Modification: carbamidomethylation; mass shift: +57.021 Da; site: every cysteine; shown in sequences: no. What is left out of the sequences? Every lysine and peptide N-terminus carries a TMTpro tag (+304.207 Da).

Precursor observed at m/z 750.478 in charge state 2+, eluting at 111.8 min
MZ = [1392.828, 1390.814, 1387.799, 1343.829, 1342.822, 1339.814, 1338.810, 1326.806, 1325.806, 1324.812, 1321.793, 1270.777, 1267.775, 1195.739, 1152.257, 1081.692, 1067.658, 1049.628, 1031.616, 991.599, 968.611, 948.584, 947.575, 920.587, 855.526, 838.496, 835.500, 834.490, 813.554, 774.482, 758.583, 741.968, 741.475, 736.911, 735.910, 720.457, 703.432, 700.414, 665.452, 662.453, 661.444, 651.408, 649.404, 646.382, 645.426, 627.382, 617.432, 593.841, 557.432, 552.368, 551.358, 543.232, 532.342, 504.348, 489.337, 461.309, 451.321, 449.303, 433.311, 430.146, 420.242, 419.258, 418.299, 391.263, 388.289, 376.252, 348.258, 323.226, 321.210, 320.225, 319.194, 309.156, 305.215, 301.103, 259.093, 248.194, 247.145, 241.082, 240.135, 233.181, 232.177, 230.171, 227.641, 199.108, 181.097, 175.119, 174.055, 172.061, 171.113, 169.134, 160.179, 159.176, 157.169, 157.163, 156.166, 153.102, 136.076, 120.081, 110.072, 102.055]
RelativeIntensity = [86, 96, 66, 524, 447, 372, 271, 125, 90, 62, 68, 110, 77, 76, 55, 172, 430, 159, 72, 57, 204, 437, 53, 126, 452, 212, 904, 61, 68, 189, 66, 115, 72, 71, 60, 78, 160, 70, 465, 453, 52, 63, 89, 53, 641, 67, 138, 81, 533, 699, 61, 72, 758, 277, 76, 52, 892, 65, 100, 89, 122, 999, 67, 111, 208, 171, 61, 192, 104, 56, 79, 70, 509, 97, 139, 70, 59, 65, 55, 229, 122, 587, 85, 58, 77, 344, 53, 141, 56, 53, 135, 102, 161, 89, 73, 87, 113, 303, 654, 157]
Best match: NLLW(kyn)ITK 0.30 or NLLW(kyn)LTK 0.30 or NLIW(kyn)LTK 0.30
The I/L forms fit the peaks equally well.
Peak annotations, assuming the first: 451.321: y1 | 552.368: y2 | 665.452: y3 | 855.526: y4 | 968.611: y5 | 1081.692: y6 | 419.258: b1 | 532.342: b2 | 645.426: b3 | 835.500: b4 | 948.584: b5 | 1049.628: b6 | 433.311: y1-H2O | 838.496: y4-NH3 | 1031.616: b6-H2O | 391.263: a1 | 504.348: a2 | 617.432: a3 | 920.587: a5 | 741.475: p-H2O(2+) | 741.968: p-NH3(2+) | 305.215: tag ion

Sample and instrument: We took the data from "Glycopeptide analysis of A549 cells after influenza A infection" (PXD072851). The sample: organism: Homo sapiens; influenza A virus; strain: A549; material: cells; fraction: F14. Cleaved with trypsin. Fragmentation: HCD.